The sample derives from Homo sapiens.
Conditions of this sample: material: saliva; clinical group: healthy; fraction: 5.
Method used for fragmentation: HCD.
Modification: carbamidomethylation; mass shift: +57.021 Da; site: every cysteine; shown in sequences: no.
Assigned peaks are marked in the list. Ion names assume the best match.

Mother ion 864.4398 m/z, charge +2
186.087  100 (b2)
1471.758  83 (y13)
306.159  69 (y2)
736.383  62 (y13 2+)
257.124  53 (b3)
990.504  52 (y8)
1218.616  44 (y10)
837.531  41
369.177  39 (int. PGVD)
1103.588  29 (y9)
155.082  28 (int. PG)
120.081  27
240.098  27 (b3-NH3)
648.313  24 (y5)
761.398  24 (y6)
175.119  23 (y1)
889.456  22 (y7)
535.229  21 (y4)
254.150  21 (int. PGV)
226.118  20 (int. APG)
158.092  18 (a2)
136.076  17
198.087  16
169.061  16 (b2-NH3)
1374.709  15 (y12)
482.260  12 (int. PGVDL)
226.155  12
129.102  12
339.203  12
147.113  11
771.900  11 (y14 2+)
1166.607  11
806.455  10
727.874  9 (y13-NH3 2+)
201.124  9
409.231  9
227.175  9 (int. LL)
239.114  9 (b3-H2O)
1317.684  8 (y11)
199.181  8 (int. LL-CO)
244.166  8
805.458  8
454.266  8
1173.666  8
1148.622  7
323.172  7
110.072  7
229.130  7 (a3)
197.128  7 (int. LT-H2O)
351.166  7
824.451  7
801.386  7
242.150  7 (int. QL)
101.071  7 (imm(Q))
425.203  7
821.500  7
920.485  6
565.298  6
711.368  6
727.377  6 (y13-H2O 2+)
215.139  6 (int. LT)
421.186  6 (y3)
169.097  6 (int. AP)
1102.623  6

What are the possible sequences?
NAAPGVDLTQLLNN[Deamidated]MR
Estimated probability: 99%

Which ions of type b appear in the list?
b2 and b3.

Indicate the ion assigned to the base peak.
m/z: 186.087 | Ion: b2 | Description: the first 2 residues (NA), charge 1+

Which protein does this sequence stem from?
Keratin, type I cytoskeletal 10 (KRT10, P13645), residues 307 to 322.

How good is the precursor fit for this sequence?
The expected m/z is 864.4409, making the error -1.3 ppm.